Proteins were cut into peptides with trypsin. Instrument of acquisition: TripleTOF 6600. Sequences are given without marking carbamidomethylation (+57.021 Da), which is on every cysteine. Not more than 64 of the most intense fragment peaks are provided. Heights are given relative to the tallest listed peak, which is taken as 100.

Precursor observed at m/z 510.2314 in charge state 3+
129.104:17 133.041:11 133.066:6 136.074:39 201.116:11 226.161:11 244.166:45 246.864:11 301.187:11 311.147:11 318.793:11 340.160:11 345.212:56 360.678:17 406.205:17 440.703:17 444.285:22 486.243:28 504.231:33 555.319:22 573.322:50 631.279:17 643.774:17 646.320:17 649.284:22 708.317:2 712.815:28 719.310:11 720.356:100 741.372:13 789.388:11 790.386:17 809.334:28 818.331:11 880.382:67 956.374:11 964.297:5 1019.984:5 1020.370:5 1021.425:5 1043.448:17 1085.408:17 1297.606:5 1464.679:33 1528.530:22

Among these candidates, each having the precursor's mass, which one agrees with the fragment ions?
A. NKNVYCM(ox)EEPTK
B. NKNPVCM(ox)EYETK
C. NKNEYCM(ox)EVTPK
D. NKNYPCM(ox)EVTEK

Answer: C
The b and y ions that match come to 2 for A, 1 for B, 14 for C and 1 for D.

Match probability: 99%
Fragment annotation:
- y1-H2O, 129.104
- immonium Y, 136.074
- y2, 244.166
- b3-NH3, 340.160
- y3, 345.212
- y6++, 360.678
- y7++, 440.703
- y4, 444.285
- precursor-H2O+++, 504.231
- y5-H2O, 555.319
- y5, 573.322
- b5-H2O, 631.279
- y10++, 643.774
- b5, 649.284
- y6, 720.356
- b6, 809.334
- y7, 880.382
- b7, 956.374
- y8, 1043.448
- b8, 1085.408